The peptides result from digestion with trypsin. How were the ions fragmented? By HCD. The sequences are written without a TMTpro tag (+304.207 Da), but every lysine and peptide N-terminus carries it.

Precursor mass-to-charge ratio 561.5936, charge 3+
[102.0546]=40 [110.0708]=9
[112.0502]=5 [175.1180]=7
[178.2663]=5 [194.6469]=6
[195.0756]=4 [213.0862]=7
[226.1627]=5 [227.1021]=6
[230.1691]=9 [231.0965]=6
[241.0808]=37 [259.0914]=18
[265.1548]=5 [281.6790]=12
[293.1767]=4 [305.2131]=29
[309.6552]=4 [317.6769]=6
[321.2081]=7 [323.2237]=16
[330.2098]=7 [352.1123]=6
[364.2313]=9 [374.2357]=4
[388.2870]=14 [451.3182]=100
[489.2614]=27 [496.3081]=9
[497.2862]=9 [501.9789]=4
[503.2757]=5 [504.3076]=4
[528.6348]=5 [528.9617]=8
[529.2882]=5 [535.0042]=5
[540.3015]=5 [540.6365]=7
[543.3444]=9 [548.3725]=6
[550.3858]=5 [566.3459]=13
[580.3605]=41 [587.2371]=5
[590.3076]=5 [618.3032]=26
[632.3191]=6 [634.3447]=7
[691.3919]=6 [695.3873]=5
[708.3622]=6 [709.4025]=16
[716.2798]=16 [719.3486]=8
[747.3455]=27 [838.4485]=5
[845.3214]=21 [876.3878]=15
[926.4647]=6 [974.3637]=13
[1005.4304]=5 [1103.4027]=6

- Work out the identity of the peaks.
  451.32 y1, 226.16 y1^2+, 580.36 y2, 709.40 y3, 838.45 y4, 587.24 b2, 716.28 b3, 845.32 b4, 974.36 b5, 1103.40 b6, 281.68 y2-H2O^2+, 691.39 y3-H2O, 489.26 b2-H3PO4, 618.30 b3-H3PO4, 747.35 b4-H3PO4, 876.39 b5-H3PO4, 1005.43 b6-H3PO4, 231.10 int. EE-CO, 241.08 int. EE-H2O, 259.09 int. EE, 102.05 Imm-E, 305.21 cleaved tag

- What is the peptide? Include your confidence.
    S[Phospho]DEEEEEK - very high

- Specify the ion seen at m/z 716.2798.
  You are looking at b3 at m/z 716.2798, which corresponds to the first 3 residues (SDE), charge 1+.

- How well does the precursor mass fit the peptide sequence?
  Taking 561.5933 as the calculated m/z, the error equals +0.5 ppm.

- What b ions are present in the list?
  b2, b3, b4, b5 and b6.